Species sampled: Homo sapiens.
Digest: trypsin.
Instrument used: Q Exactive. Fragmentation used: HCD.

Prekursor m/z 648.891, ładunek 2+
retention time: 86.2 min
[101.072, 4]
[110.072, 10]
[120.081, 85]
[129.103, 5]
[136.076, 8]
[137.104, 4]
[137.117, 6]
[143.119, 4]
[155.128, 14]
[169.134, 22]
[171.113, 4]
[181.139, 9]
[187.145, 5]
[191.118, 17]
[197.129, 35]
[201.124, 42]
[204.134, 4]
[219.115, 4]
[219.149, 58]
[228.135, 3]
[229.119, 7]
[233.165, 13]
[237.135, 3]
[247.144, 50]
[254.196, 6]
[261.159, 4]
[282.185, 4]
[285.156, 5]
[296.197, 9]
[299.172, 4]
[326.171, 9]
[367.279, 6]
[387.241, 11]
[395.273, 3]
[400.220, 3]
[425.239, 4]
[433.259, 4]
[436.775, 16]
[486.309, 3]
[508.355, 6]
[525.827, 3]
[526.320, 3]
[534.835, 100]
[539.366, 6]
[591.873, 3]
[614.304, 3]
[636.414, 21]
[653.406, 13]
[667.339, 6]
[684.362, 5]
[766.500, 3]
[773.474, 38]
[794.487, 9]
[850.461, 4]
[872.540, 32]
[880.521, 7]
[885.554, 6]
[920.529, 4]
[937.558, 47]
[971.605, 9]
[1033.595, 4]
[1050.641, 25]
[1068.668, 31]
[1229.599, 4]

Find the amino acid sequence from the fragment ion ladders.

With m/z 648.891 and charge 2+, the precursor has a neutral mass of 1295.767 Da.

The y series is read from the C-terminus and starts from water plus a proton (19.018):
y1 181.139: +162.121 = R(+6.02)
y2 282.185: +101.046 = T
y3 395.273: +113.088 = L/I
y4 508.355: +113.082 = L/I
y5 636.414: +128.059 = Q
y6 773.474: +137.060 = H
y7 872.540: +99.066 = V
y8 971.605: +99.065 = V
y9 1068.668: +97.063 = P
From the end of the y ladder to the whole peptide (MH+): 228.11 = a gap that may be D + L/I, or E + V, or M + P (this step gives no order)

Stepping through the b ions from the N-terminus, beginning from a proton (1.007):
b2 229.119: +228.112 = a gap that may be D + L/I, or E + V, or M + P (this step gives no order)
b3 326.171: +97.052 = P
b4 425.239: +99.068 = V

That gives <gap 228.112>PVVHQLLTR[+6.0201]; these steps do not settle the rest. Read L as L or I.

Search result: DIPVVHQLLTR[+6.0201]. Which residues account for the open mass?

Gap 228.112 -> DI (228.111)
Total: 1295.766 Da calculated, 1295.767 Da from the precursor.

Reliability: 99%
Peaks accounted for: 101.072 (Q immonium), 110.072 (H immonium), 169.134 (int. PV-CO), 181.139 (y1), 197.129 (int. PV), 201.124 (a2), 229.119 (b2), 237.135 (int. VH), 282.185 (y2), 296.197 (int. PVV), 326.171 (b3), 387.241 (y6^2+), 395.273 (y3), 425.239 (b4), 433.259 (int. PVVH), 436.775 (y7^2+), 486.309 (y8^2+), 508.355 (y4), 525.827 (y9-H2O^2+), 526.320 (y9-NH3^2+), 534.835 (y9^2+), 636.414 (y5), 773.474 (y6), 872.540 (y7), 971.605 (y8), 1068.668 (y9)